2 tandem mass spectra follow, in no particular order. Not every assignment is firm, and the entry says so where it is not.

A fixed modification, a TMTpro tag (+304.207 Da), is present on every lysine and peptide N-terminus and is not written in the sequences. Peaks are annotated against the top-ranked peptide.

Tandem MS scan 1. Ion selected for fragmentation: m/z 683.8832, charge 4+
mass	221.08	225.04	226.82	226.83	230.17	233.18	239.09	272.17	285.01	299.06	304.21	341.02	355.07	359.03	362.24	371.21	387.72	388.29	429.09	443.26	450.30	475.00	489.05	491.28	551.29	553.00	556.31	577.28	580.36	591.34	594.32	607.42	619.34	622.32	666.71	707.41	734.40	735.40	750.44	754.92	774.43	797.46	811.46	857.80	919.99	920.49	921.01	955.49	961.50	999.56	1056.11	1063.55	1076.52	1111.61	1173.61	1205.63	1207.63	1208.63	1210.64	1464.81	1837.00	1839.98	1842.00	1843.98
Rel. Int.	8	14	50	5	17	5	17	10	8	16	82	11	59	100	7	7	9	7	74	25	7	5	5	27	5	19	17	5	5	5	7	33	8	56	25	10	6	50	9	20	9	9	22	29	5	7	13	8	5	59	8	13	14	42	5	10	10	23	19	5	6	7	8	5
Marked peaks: y2 = 607.42, y2^2+ = 304.21, y4^2+ = 443.26, y6 = 1111.61, y6^2+ = 556.31, y8^3+ = 553.00, y9^3+ = 591.34, y11^2+ = 999.56, y11^3+ = 666.71, y12^2+ = 1056.11, b1 = 362.24, b2 = 491.28, b3 = 622.32, b4 = 735.40, b6 = 961.50, b7 = 1076.52, b8^2+ = 754.92, b9^2+ = 811.46, b13^2+ = 1063.55, a3 = 594.32, a4 = 707.41, internal PEDK = 774.43
Call: GEMIPEDKIPEYDKR
Estimated probability: 0.99
Runners-up: none found
Elemental formula: C103[13C]21H201N23[15N]6O36S; Precursor mass error: +0.0 ppm; Protein match: DNA polymerase III subunit alpha (dnaE, Q6MLD4); Species: Bdellovibrio bacteriovorus

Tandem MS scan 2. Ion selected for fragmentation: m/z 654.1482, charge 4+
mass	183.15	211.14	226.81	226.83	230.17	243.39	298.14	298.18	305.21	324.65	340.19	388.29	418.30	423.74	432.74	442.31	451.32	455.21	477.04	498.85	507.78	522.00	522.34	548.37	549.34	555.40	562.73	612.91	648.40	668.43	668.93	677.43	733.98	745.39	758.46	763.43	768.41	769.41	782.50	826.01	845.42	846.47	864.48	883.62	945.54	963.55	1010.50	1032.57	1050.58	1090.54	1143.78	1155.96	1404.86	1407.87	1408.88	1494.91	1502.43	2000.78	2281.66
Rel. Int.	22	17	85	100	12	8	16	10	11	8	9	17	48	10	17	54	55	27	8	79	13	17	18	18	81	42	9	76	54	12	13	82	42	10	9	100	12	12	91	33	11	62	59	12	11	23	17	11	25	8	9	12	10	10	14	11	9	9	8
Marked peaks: y1 = 451.32, y2 = 883.62, y2^2+ = 442.31, y3^2+ = 498.85, y4^2+ = 555.40, y5^2+ = 612.91, y6^2+ = 677.43, y7^2+ = 733.98, y8^2+ = 782.50, y8^3+ = 522.00, y9^2+ = 826.01, b1 = 418.30, b2 = 549.34, b3 = 648.40, b4 = 763.43, b5 = 864.48, b6 = 963.55, b7 = 1050.58, y6-H2O^2+ = 668.43, b5-H2O = 846.47, b6-H2O = 945.54, b7-H2O = 1032.57, internal PL-CO = 183.15, internal PL = 211.14, internal SPL = 298.18, internal PLE = 340.19, internal PLED = 455.21, whole tag = 305.21, y8^3+ 13C = 522.34, y6-H2O^2+ 13C = 668.93
Call: IMVDTVSPLEDILKK
Estimated probability: 0.50
Runners-up: IMVDTVSPLEDLLKK (0.50)
The I/L forms fit the peaks equally well.

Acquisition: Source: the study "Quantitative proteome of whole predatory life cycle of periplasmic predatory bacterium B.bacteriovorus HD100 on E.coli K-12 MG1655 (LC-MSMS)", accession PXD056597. Material from Bdellovibrio bacteriovorus HD100 was analysed. Cell pellets boiled in SDS/DTT, SP3 cleanup, trypsin digestion, TMTpro 18-plex labelling with pooled reference, high-pH reversed-phase prefractionation into 9 pools, nano-LC C18 DDA on Orbitrap with HCD. Enzyme used for proteolysis: trypsin. Instrument of acquisition: Orbitrap Fusion Lumos.